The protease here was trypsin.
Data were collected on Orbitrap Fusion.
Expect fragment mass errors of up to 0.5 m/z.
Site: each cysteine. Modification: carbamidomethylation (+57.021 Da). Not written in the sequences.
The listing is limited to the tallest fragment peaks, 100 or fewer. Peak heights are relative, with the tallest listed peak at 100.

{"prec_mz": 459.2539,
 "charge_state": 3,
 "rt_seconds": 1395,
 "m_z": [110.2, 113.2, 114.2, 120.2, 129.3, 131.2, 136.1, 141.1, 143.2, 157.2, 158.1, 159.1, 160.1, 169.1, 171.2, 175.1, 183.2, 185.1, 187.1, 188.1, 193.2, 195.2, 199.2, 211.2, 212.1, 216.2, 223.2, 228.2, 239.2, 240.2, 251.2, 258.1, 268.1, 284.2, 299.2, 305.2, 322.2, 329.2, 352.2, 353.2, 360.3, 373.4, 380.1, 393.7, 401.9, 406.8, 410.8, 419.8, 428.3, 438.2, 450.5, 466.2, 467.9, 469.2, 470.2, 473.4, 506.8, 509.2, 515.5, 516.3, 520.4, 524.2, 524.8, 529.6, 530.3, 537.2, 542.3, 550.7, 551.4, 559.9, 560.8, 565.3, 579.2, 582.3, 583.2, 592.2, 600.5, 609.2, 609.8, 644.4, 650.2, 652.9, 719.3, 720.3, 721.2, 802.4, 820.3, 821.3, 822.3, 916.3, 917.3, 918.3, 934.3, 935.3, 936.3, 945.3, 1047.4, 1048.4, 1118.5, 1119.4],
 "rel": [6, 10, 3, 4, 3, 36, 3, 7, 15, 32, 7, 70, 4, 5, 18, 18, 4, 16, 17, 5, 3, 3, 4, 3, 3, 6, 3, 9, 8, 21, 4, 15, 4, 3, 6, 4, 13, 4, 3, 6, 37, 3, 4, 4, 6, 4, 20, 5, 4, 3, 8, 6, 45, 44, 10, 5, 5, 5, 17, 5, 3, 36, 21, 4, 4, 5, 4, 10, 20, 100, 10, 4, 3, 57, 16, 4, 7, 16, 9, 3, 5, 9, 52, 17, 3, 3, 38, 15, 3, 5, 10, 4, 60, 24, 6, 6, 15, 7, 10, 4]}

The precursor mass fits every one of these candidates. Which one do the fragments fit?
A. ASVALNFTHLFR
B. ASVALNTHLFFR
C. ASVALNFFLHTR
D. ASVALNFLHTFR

B
b and y ions matched: 15 for A, 19 for B, 15 for C and 16 for D.

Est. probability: 99%
Ions assigned:
- y1, 175.1
- y2, 322.2
- y3, 469.2
- y4, 582.3
- y5, 719.3
- y5++, 360.3
- y6, 820.3
- y6++, 410.8
- y7, 934.3
- y7++, 467.9
- y8, 1047.4
- y8++, 524.2
- y9, 1118.5
- y9++, 559.9
- y10++, 609.2
- y11++, 652.9
- b2, 159.1
- b3, 258.1
- y1-H2O, 157.2
- y7-NH3, 917.3
- b3-H2O, 240.2
- a2, 131.2
- y3 iso1, 470.2
- y4 iso1, 583.2
- y5 iso1, 720.3
- y6 iso1, 821.3
- y7-NH3 iso1, 918.3
- y7 iso1, 935.3
- y8 iso1, 1048.4
- y9 iso1, 1119.4